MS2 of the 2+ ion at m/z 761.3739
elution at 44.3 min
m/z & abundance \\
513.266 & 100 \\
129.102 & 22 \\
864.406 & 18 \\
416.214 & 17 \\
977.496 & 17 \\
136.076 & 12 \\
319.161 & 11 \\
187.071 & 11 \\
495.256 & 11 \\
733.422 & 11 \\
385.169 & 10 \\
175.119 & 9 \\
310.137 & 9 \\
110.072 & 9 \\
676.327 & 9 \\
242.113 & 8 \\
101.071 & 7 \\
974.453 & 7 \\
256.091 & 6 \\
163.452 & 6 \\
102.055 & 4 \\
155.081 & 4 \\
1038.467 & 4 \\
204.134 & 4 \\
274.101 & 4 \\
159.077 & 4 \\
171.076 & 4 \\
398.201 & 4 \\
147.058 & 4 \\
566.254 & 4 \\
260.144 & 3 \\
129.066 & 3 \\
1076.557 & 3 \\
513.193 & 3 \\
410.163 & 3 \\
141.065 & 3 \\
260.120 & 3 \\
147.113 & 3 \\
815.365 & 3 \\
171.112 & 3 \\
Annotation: 147.113: y1, 204.134: y2, 319.161: y3, 416.214: y4, 513.266: y5, 676.327: y6, 864.406: y8, 977.496: y9, 1076.557: y10, 187.071: b2, 274.101: b3, 129.102: y1-H2O, 398.201: y4-H2O, 256.091: b3-H2O, 159.077: a2, 171.112: int. AV, 310.137: int. PPN(+0.98), 102.055: immonium E, 136.076: immonium Y
Proposed peptide: GESTAVLSTYPPN(+0.98)GK
Probability correct: 98%
Other possibilities: -
Molecular formula: C66H104N16O25; Calculated monoisotopic mass: 1520.7359 Da; Share of listed intensity explained: 69%; Protein match: Sodium/potassium-transporting ATPase subunit beta (ATP1B3, A0A0B8RT78); Residues: 195-209; Species: Sus scrofa; Neutral mass: 1520.733 Da

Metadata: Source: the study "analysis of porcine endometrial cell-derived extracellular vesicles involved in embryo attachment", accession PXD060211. Species sampled: Sus scrofa domesticus. Recorded for this sample: strain: primary endometrial cells; material: extracellular vesicles from cell culture medium; medium: DMEM without fetal bovine serum. The proteins were cleaved with trypsin. Mass spectrometer used: Q Exactive.